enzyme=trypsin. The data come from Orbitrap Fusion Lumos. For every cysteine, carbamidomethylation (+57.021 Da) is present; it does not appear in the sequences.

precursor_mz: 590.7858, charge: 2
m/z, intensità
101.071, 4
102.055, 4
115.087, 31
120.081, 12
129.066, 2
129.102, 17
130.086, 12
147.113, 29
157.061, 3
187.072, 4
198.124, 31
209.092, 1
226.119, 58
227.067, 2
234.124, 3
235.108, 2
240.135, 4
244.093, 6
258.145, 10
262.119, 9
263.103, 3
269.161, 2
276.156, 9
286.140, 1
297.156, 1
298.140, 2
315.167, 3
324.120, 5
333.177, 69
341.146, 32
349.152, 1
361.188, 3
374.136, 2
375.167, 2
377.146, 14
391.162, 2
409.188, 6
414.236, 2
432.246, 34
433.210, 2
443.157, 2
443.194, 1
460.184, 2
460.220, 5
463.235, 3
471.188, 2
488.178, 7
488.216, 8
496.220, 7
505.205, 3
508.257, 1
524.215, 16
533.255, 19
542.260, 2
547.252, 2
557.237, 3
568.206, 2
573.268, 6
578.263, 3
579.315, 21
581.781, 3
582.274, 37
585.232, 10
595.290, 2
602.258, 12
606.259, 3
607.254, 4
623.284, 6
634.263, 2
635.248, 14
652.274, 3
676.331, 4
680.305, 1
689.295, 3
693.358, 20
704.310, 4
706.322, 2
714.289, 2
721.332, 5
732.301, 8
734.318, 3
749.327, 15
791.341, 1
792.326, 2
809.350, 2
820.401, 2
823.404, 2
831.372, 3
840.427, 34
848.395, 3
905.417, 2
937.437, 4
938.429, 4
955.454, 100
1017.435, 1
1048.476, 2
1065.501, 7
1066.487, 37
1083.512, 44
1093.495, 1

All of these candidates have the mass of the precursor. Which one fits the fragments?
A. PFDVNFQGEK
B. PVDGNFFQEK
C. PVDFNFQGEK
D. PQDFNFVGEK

The peptide is PQDFNFVGEK (D). The counts of b and y ions that match are 8 for A, 5 for B, 8 for C and 17 for D.

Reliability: confident
Peak annotations:
imm. Q: 101.071
imm. E: 102.055
imm. F: 120.081
y1-H2O: 129.102
y1-NH3: 130.086
y1: 147.113
int(GE): 187.072
a2: 198.124
b2-NH3: 209.092
b2: 226.119
int(FN-CO): 234.124
int(DF-CO): 235.108
int(QD): 244.093
y2-H2O: 258.145
int(FN): 262.119
int(DF): 263.103
y2: 276.156
int(VGE): 286.140
y3-H2O: 315.167
b3-NH3: 324.120
y3: 333.177
b3: 341.146
int(NFV): 361.188
int(DFN): 377.146
int(QDF): 391.162
int(FNF): 409.188
y4-H2O: 414.236
y4: 432.246
int(FVGE): 433.210
a4: 460.220
b4-NH3: 471.188
b4: 488.216
int(QDFN): 505.205
int(FNFV): 508.257
int(DFNF): 524.215
y9-H2O^2+: 533.255
y9^2+: 542.260
y5: 579.315
parent-H2O^2+: 581.781
parent-NH3^2+: 582.274
b5-NH3: 585.232
b5: 602.258
y6-NH3: 676.331
y6: 693.358
a6: 721.332
b6-NH3: 732.301
b6: 749.327
a7: 820.401
y7-NH3: 823.404
b7-NH3: 831.372
y7: 840.427
b7: 848.395
b8: 905.417
y8-H2O: 937.437
y8-NH3: 938.429
y8: 955.454
b9-NH3: 1017.435
y9-H2O: 1065.501
y9-NH3: 1066.487
y9: 1083.512